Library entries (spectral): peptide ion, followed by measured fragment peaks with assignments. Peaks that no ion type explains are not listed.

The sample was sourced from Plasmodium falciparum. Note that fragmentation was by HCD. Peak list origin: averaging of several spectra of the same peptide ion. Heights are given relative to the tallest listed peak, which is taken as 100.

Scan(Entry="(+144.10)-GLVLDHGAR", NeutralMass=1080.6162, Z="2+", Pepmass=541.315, ions=[
    (175.119,6,"y1"),
    (202.129,6,"b1"),
    (287.220,7,"a2"),
    (303.176,5,"y3"),
    (386.288,10,"a3"),
    (414.282,9,"b3"),
    (440.236,100,"y4"),
    (527.365,7,"b4"),
    (532.311,6,"precursor-H2O++"),
    (555.263,8,"y5"),
    (642.393,45,"b5"),
    (668.346,13,"y6"),
    (767.419,10,"y7")
])
Est. probability: 0.99